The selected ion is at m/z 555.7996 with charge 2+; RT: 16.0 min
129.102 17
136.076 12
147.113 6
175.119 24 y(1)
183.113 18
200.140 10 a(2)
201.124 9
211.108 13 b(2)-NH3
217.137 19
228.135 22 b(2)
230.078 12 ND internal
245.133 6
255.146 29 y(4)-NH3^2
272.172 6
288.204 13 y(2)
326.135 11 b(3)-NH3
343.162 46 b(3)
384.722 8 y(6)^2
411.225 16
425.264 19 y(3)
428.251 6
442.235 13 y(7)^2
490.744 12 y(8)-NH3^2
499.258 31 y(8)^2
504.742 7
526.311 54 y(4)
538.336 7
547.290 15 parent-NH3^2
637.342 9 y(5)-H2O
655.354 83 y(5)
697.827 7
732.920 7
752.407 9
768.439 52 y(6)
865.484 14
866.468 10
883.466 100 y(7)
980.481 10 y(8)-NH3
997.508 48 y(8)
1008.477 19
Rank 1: LNDLETHLR 0.99
PTMs: none
Calculated monoisotopic mass: 1109.5829 Da
Share of listed intensity explained: 77%
Backbone bonds with an ion: 8 of 8
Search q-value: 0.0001
Observed mass: 1109.585 Da
Residues the ladder does not order: none

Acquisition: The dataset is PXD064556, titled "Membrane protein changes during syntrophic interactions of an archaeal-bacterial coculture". The study's record names Nitratidesulfovibrio vulgaris str. Hildenborough and Methanococcus maripaludis S2. Sample conditions: treatment: monoculture; material: whole cells; medium: CCMA medium, anaerobic, 37 °C; time: stationary phase. Proteolytic enzyme: trypsin. The mass spectrometer used was Orbitrap Exploris 480, with HCD as the fragmentation method.